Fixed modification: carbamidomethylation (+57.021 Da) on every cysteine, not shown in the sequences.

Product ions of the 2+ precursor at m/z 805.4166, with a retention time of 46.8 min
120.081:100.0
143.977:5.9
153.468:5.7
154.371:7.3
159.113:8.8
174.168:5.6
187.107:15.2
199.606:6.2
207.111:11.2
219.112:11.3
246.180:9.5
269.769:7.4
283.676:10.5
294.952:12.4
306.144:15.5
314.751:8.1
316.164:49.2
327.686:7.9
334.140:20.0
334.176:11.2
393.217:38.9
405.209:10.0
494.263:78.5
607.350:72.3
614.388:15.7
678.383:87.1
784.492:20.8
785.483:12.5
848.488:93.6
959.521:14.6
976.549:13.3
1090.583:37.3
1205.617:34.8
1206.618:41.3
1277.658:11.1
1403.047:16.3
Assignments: 120.081 immonium F, 159.113 a2, 187.107 b2, 219.112 int FA, 246.180 y2, 306.144 int SFA, 316.164 b3-18, 334.140 int FAD, 334.176 b3, 393.217 y3, 405.209 b4, 494.263 y4, 607.350 y5, 614.388 y6-64, 678.383 y6, 784.492 y8-64, 848.488 y8, 959.521 y9-17, 976.549 y9, 1090.583 y10, 1205.617 y11, 1206.618 y11 M+1
Peptide: VSFADNQGLALTM(+15.99)VK
Assignment confidence: 0.99
Theoretical neutral mass: 1608.8181 Da | Intensity explained: 86% | Bond coverage: 11 of 14 | Taxon: Homo sapiens

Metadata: Source species: Homo sapiens. Proteins were digested with trypsin. Fragmentation was carried out by HCD.